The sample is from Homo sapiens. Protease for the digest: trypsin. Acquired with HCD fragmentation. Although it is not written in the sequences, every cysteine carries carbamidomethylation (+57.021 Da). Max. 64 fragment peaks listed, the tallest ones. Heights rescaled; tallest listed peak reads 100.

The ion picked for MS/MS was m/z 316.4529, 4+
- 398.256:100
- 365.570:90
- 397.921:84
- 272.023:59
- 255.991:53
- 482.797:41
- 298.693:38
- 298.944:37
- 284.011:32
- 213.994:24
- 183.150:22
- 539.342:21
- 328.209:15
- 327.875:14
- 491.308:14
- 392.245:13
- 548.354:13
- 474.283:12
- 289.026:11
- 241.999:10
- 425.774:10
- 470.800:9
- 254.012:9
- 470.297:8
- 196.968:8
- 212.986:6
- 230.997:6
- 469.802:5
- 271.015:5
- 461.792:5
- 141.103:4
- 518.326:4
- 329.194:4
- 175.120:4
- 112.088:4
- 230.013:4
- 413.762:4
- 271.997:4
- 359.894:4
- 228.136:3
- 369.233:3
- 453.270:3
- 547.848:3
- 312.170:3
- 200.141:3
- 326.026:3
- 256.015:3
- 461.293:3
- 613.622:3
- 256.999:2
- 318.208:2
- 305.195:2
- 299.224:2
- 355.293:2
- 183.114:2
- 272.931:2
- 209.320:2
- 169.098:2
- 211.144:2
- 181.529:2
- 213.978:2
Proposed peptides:
1. APINLRLRGPR [85%]
Calculated monoisotopic mass: 1261.7731 Da | Explained intensity: 57% | Cleavages seen: 5 of 10 | Source protein: Transmembrane protein 139 (TMEM139, Q8IV31) | Neutral mass: 1261.782 Da | Order taken from the database: N4-R8, G9-P10
Assigned peaks:
  175.120 y(1)
  329.194 y(3)
  491.308 y(8)²⁺
  327.875 y(8)³⁺
  547.848 y(9)²⁺
  365.570 y(9)³⁺
  397.921 y(10)³⁺
  298.693 y(10)⁴⁺
  169.098 b(2)
  312.170 y(3)-NH3
  369.233 y(6)-NH3²⁺
  425.774 y(7)-NH3²⁺
  482.797 y(8)-NH3²⁺
  539.342 y(9)-NH3²⁺
  141.103 a(2)
  112.088 immonium R-NH3
  298.944 y(10)⁴⁺ 13C
  328.209 y(8)³⁺ 13C
  398.256 y(10)³⁺ 13C